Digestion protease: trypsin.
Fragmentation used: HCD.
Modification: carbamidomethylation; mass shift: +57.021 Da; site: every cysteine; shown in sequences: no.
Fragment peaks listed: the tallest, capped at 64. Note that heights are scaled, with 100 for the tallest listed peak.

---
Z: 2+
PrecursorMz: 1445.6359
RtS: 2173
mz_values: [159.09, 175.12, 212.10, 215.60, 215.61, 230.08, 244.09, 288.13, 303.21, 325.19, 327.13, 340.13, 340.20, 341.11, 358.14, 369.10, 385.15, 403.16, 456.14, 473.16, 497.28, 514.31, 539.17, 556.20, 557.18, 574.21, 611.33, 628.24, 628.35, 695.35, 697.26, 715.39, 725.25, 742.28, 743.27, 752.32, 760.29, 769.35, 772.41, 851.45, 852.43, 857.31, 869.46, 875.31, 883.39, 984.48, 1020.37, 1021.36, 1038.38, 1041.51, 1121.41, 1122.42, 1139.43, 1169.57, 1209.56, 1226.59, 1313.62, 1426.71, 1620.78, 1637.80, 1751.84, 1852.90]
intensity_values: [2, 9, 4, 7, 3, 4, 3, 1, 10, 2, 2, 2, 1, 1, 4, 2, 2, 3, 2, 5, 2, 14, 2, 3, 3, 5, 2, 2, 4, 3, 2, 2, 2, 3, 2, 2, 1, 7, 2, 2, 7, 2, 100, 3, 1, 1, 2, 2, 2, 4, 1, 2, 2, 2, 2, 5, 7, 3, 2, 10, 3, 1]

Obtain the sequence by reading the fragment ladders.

The precursor appears at m/z 1445.6359 with charge 2+; its neutral mass is 2889.257 Da.

In the y series, reading runs from the C-terminus and begins at water plus a proton (19.018):
y1 175.12: +156.10 = R
y2 303.21: +128.09 = K
y4 514.31: +211.10 = a gap, perhaps N + P
y5 628.35: +114.04 = N
y6 715.39: +87.04 = S
y7 772.41: +57.02 = G
y8 869.46: +97.05 = P
y9 984.48: +115.02 = D
y10 1041.51: +57.03 = G
y11 1169.57: +128.06 = Q
y12 1226.59: +57.02 = G
y13 1313.62: +87.03 = S
y14 1426.71: +113.09 = L/I
y16 1637.80: +211.09 = a gap, perhaps N + P
y17 1751.84: +114.04 = N
y18 1852.90: +101.06 = T
Difference between MH+ and the last y ion: 1037.36 = residues left unassigned

b series (read from the N-terminus; start 1.007, a proton):
b2 230.08: +229.07 = a gap, perhaps D + N
b3 358.14: +128.06 = Q
b4 473.16: +115.02 = D
b5 574.21: +101.05 = T
b6 760.29: +186.08 = W
b7 875.31: +115.02 = D
b8 1038.38: +163.07 = Y
b9 1139.43: +101.05 = T

These steps get as far as [gap 229.07]QDTWDYTN[gap 211.09]LSGQGDPGSN[gap 211.10]KR, leaving the gaps open. Mass does not tell L from I, so L stands for either.

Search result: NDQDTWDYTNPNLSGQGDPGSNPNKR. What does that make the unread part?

229.07 Da is ND, whose residues add up to 229.070.
211.09 Da is PN, whose residues add up to 211.096.
211.10 Da is PN, whose residues add up to 211.096.
Calculated mass 2889.255 Da; observed 2889.257 Da.

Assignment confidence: 99%
Annotation:
  159.09 immonium W
  175.12 y1
  212.10 internal-NP
  230.08 b2
  244.09 internal-DQ
  288.13 internal-TW
  303.21 y2
  325.19 internal-PNL
  327.13 internal-GDPG
  340.13 b3-H2O
  340.20 internal-PNK
  341.11 b3-NH3
  358.14 b3
  385.15 internal-DTW-H2O
  403.16 internal-DTW
  456.14 b4-NH3
  473.16 b4
  497.28 y4-NH3
  514.31 y4
  556.20 b5-H2O
  557.18 b5-NH3
  574.21 b5
  611.33 y5-NH3
  628.35 y5
  715.39 y6
  742.28 b6-H2O
  743.27 b6-NH3
  760.29 b6
  772.41 y7
  851.45 y8-H2O
  852.43 y8-NH3
  857.31 b7-H2O
  869.46 y8
  875.31 b7
  984.48 y9
  1020.37 b8-H2O
  1021.36 b8-NH3
  1038.38 b8
  1041.51 y10
  1121.41 b9-H2O
  1139.43 b9
  1169.57 y11
  1209.56 y22++
  1226.59 y12
  1313.62 y13
  1426.71 y14
  1620.78 y16-NH3
  1637.80 y16
  1751.84 y17
  1852.90 y18